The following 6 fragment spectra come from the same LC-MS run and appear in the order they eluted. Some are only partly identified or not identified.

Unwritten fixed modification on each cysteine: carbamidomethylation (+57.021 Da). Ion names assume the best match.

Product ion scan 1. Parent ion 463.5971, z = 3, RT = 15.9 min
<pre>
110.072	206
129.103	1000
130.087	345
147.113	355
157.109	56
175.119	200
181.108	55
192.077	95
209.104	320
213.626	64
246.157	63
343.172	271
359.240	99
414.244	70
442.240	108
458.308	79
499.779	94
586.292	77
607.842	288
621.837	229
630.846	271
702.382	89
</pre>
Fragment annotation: [(147.113, "y1"), (343.172, "b3"), (442.240, "b4"), (586.292, "b6"), (499.779, "b10^2"), (621.837, "b12^2"), (129.103, "y1-H2O"), (130.087, "y1-NH3"), (414.244, "a4")]
Likeliest peptide: RGEVSGAGRKPFK (fairly confident)
Formula: C60H101N21O17
Cleavages seen: 5 of 12
Stretches of unproven order: R1-E3, S5-G6, A7-K10, P11-F12

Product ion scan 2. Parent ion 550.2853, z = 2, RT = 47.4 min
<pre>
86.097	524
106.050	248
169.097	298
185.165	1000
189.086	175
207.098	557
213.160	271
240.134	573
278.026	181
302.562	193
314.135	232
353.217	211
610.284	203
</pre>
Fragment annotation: [(106.050, "y1"), (207.098, "y2"), (213.160, "b2"), (189.086, "y2-H2O"), (185.165, "a2"), (169.097, "internal PA"), (240.134, "internal PAA"), (314.135, "internal PDT"), (86.097, "Imm-L/I")]
Likeliest peptide: LVPAAPDTGATS (fairly confident)
Formula: C47H78N12O18
Cleavages seen: 3 of 11
Stretches of unproven order: L1-V2, P3-A10

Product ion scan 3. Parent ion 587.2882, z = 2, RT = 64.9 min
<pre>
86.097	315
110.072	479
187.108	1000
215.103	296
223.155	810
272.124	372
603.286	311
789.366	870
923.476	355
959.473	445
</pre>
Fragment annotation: [(603.286, "y5"), (789.366, "y6"), (959.473, "y8"), (215.103, "b2"), (272.124, "b3"), (187.108, "a2"), (86.097, "Imm-L/I")]
Likeliest peptide: DVGLWNDAQR (fairly confident)
Formula: C50H76N16O17
Cleavages seen: 4 of 9
Stretches of unproven order: D1-V2, N6-R10

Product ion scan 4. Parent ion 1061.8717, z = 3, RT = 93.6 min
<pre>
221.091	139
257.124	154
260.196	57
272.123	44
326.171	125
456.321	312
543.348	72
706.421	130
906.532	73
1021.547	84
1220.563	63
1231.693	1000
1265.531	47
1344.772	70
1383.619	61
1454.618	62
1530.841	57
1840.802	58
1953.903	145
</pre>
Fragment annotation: [(260.196, "y2"), (456.321, "y4"), (543.348, "y5"), (706.421, "y6"), (906.532, "y8"), (1021.547, "y9"), (1231.693, "y11"), (1344.772, "y12"), (221.091, "b2"), (1220.563, "b11"), (1383.619, "b12"), (257.124, "internal AGQ"), (272.123, "internal AEA"), (326.171, "internal PID")]
Likeliest peptide: GYVSATQNRNEYAEAGQIPIDSIYSPVLK (fairly confident)
Formula: C141H219N37O47
Cleavages seen: 11 of 28
Stretches of unproven order: G1-Y2, V3-E11, A13-Q17, P19-I20, S22-I23, P26-V27, L28-K29

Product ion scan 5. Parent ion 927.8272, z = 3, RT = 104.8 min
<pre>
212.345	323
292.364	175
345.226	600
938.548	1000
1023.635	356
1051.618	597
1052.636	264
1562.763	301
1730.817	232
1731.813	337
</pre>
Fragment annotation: [(345.226, "y3"), (1562.763, "y14"), (1730.817, "y16"), (938.548, "b10"), (1051.618, "b11"), (1023.635, "a11"), (1731.813, "y16 iso1")]
Likeliest peptide: RVVIAAAEAGIPAPAFSSSLSYYDGIR (tentative)

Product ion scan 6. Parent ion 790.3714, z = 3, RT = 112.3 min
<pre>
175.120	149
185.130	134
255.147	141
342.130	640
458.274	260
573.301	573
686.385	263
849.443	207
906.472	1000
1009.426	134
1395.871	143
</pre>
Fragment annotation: [(175.120, "y1"), (458.274, "y4"), (573.301, "y5"), (686.385, "y6"), (849.443, "y7"), (906.472, "y8"), (1009.426, "b10"), (255.147, "y2-NH3"), (342.130, "internal PED")]
Likeliest peptide: GGSGEVDM(+15.99)FLPEDIGYIDVSPR (fairly confident)
Formula: C103H157N25O37S
Cleavages seen: 7 of 21
Stretches of unproven order: G1-L10, P11-I14, V19-P21

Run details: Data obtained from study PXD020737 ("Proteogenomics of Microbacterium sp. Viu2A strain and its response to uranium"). The sample analysed here came from Microbacterium sp. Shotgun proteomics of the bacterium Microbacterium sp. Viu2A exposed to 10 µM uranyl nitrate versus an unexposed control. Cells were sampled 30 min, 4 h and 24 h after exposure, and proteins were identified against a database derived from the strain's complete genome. enzyme=trypsin. The mass spectrometer used for acquisition was Q Exactive HF.